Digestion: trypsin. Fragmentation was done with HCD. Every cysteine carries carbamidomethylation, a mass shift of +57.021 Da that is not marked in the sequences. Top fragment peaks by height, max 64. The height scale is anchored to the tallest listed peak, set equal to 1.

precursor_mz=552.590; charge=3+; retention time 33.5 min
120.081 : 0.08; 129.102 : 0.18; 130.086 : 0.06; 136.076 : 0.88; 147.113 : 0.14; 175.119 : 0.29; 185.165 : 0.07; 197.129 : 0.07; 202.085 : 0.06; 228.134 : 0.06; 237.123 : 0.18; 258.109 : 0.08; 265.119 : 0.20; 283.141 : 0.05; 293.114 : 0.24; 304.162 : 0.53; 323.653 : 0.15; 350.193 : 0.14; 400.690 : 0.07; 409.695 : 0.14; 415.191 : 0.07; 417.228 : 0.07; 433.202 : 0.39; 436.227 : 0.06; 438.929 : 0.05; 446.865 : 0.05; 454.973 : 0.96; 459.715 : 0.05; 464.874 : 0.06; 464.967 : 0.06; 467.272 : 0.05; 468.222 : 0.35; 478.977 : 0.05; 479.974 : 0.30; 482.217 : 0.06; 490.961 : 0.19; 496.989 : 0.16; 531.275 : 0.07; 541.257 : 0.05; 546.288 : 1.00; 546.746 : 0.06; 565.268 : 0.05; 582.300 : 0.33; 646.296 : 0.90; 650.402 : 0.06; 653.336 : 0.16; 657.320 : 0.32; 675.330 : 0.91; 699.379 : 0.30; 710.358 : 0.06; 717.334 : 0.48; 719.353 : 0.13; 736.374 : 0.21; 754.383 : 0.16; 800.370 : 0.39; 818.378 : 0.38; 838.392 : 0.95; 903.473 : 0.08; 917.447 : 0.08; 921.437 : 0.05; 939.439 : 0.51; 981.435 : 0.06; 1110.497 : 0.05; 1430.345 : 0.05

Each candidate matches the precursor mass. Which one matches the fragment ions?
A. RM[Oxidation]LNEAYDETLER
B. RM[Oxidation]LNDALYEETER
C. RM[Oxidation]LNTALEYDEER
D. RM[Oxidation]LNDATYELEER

(D)
Ion types: b and y; matched: 4 for A, 8 for B, 5 for C and 16 for D.

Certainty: fairly high, 90%
Assignments: 546.288: y4, 838.392: y6, 675.330: y5, 646.296: b5, 136.076: imm. Y, 304.162: y2, 939.439: y7, 717.334: b6, 800.370: b7-H2O, 433.202: y3, 818.378: b7, 582.300: b5-CH4SO, 657.320: y5-H2O, 175.119: y1, 293.114: internal YE, 265.119: internal TY, 237.123: internal TY-CO, 754.383: b7-CH4SO, 653.336: b6-CH4SO, 323.653: b5++, 409.695: b7++, 917.447: b8-CH4SO, 531.275: b4, 400.690: b7-H2O++, 417.228: b3, 415.191: y3-H2O, 546.746: b9-H2O++, 482.217: b8-H2O++, 981.435: b8, 228.134: internal LN, 1110.497: b9, 467.272: b4-CH4SO, 921.437: y7-H2O